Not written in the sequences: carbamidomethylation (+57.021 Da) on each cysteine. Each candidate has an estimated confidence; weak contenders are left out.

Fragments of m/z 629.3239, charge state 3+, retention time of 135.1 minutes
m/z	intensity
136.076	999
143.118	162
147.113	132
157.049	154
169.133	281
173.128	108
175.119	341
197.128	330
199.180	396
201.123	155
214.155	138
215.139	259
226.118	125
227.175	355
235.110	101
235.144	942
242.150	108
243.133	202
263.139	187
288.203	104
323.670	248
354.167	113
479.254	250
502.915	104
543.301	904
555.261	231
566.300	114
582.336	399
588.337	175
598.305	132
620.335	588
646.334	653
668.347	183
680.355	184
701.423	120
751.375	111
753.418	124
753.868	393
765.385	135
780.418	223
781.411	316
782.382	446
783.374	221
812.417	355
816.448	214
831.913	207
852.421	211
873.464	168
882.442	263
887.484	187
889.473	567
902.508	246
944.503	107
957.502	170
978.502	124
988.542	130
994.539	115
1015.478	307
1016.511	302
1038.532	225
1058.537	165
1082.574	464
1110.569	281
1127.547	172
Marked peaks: 175.119 is y1+; 646.334 is y5+; 323.670 is y5++; 816.448 is y7+; 873.464 is y8+; 944.503 is y9+; 1058.537 is y10+; 598.305 is y11++; 812.417 is y15++; 263.139 is b2+; 1127.547 is b11+; 582.336 is y5-CH4SO+; 994.539 is y10-CH4SO+; 566.300 is y11-CH4SO++; 780.418 is y15-CH4SO++; 235.144 is a2+; 136.076 is imm Y
Suggested sequence: YVTVDLHNAGGIPQVM[+15.9949]R (very high, 99%)
Formula: C82H132N24O25S
Theoretical neutral mass: 1884.9516 Da
Share of listed intensity explained: 33%
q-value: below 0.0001
Measured neutral mass: 1884.950 Da
Order taken from the database: Y1-V2, T3-L6, P13-M16

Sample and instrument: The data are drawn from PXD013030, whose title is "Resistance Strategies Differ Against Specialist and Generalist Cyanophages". The protease used was trypsin. Measured on Q Exactive (HCD).